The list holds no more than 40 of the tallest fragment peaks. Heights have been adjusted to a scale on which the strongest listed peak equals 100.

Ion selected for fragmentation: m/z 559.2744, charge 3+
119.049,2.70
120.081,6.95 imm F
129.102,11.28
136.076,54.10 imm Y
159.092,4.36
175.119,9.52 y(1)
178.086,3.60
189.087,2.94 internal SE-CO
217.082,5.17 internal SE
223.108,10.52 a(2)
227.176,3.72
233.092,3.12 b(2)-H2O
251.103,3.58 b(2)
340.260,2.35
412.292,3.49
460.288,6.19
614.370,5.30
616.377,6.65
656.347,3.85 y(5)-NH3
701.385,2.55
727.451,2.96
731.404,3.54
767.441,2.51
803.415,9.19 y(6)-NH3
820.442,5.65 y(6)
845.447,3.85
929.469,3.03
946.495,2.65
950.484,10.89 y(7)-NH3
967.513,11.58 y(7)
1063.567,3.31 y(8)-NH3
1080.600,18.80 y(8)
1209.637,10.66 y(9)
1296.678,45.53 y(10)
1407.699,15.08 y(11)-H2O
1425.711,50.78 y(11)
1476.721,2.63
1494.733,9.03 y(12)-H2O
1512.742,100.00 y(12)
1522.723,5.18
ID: YSESELFFENVRR (prob. 99%)
Modifications: none; Theoretical neutral mass: 1674.8002 Da; Share of listed intensity explained: 83%; Bonds covered: 8 of 12; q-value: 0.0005; Observed mass: 1674.801 Da
Likely interfering peptide: KFGAPLITNDGVTIAR/3 at m/z 558.32, with y(4) 460.288, b(6) 614.370, y(6) 616.377, b(7) 727.451, y(7) 731.404, y(8) 845.447, y(9) 946.495

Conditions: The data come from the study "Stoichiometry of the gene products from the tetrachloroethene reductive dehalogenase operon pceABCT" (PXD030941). Protease used: trypsin. Analysis was carried out on Orbitrap Exploris 480.